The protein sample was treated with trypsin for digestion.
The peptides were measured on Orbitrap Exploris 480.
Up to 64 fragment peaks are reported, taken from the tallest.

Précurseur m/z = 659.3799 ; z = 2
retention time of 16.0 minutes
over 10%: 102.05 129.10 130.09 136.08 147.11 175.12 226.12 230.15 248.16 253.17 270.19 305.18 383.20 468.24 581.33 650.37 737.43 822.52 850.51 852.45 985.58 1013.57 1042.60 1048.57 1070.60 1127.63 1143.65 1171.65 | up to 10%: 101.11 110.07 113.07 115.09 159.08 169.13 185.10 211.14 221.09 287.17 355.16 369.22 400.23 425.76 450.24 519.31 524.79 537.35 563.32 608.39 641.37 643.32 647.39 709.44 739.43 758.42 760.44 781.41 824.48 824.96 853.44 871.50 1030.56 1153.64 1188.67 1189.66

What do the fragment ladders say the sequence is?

The precursor ion (m/z 659.3799, charge 2+) has a neutral mass of 1316.745 Da.

The y series goes from the C-terminus, and its starting value is water plus a proton (19.018):
y1 147.11: +128.09 = K
y2 248.16: +101.05 = T
y3 305.18: +57.02 = G
y4 468.24: +163.06 = Y
y5 581.33: +113.09 = L/I
y7 781.41: +200.08 = a gap that may be A + E (this step gives no order)
y8 852.45: +71.04 = A
y10 1048.57: +196.12 = a gap that may be P + V (this step gives no order)
From the final y ion to the full peptide (MH+): 269.18 = a gap that may be L/I + R (this step gives no order)

Stepping through the b ions from the N-terminus, beginning from a proton (1.007):
b2 270.19: +269.18 = a gap that may be L/I + R (this step gives no order)
b ion 537.35: +267.16 = unidentified residues
b ion 608.39: +71.04 = A
b ion 737.43: +129.04 = E
b ion 850.51: +113.08 = L/I
b ion 1013.57: +163.06 = Y
b ion 1070.60: +57.03 = G
b ion 1171.65: +101.05 = T
MH+ less water exceeds the last b ion by 128.09, corresponding to K

From these steps alone: {269.18}{196.12}AAELYGTK. I and L are not distinguished.

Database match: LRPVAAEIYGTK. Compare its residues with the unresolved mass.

269.18: LR, 269.185 by calculation
196.12: PV, 196.121 by calculation
The whole peptide comes to 1316.745 Da, against 1316.745 measured.

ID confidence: 0.99
Fragment annotation:
737.43 b7
253.17 b2-17
850.51 b8
147.11 y1
305.18 y3
136.08 Imm-Y
1048.57 y10
129.10 y1-18
468.24 y4
270.19 b2
1070.60 b10
1013.57 b9
248.16 y2
650.37 p-18^2+
130.09 y1-17
985.58 a9
581.33 y5
1171.65 b11
822.52 a8
1143.65 a11
852.45 y8
230.15 y2-18
102.05 Imm-E
1042.60 a10
608.39 b6
709.44 a7
1153.64 b11-18
287.17 y3-18
524.79 y10^2+
369.22 b7^2+
781.41 y7
450.24 y4-18
425.76 b8^2+
221.09 int YG
537.35 b5
159.08 int GT
563.32 y5-18
101.11 Imm-K
1030.56 y10-18